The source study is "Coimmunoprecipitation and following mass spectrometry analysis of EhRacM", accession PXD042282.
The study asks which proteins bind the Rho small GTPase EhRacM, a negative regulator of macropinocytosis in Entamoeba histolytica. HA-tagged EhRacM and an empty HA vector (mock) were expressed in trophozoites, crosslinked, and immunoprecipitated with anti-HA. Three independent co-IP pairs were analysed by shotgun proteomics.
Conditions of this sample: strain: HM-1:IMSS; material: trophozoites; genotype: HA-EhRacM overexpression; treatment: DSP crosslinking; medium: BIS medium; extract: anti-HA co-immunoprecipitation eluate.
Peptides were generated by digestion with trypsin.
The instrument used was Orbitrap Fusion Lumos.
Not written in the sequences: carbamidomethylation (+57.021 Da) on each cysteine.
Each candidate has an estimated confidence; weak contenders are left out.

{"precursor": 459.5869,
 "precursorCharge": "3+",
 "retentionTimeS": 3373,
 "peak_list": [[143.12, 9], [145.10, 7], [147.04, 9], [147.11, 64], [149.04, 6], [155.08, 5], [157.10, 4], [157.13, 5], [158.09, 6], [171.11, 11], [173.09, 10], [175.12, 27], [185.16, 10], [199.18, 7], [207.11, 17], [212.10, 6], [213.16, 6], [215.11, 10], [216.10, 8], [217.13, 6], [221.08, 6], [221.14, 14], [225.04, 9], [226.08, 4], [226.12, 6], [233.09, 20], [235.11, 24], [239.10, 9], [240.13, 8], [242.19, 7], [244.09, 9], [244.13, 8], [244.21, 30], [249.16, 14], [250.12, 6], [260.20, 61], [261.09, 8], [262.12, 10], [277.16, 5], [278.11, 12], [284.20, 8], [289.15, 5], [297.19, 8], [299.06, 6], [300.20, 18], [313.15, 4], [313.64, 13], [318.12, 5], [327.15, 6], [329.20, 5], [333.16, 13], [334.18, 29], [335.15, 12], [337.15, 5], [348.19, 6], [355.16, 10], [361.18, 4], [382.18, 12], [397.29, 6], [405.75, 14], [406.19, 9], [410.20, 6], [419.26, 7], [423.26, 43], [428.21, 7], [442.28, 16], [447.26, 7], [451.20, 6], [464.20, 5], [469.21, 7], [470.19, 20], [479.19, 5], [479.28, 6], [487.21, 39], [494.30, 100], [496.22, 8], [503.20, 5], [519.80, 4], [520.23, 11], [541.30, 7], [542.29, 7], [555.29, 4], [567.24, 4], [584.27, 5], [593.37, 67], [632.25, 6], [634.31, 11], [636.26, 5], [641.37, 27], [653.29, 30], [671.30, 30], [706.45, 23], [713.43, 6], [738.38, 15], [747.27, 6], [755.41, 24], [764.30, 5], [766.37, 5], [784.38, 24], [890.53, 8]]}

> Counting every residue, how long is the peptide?
It contains 12 residues.

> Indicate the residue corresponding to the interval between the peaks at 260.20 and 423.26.
The two peaks differ by 163.06; this matches tyrosine (Y), residue mass 163.06.

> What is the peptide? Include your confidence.
NEKDPSLVAYLK, 99%

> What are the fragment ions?
y(4) = 494.30, y(5) = 593.37, y(1) = 147.11, y(2) = 260.20, y(3) = 423.26, b(4) = 487.21, b(6) = 671.30, b(6)-H2O = 653.29, int. VAY = 334.18, b(4)-H2O(2+) = 235.11, b(7) = 784.38, y(6) = 706.45, b(4)-NH3 = 470.19, int. YL-CO = 249.16, int. VA = 171.11, int. LV-CO = 185.16, b(3)-NH3 = 355.16, int. VA-CO = 143.12, b(2) = 244.09, int. LVA = 284.20, y(8) = 890.53, a(2) = 216.10, int. KD = 244.13, y(2)-H2O = 242.19, int. KDPS = 428.21, int. LVAY = 447.26, b(4)-H2O = 469.21, int. LV = 213.16, int. AYL = 348.19, b(6)-H2O(2+) = 327.15, b(7)-H2O = 766.37, int. YL = 277.16, b(5) = 584.27, b(5)-NH3 = 567.24, b(2)-H2O = 226.08

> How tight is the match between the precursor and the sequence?
With a calculated m/z of 459.5855, the error comes to +3.0 ppm.

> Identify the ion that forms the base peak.
m/z 494.30: y(4), the last 4 residues (AYLK), charge 1+.

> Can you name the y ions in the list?
y1, y2, y3, y4, y5, y6 and y8.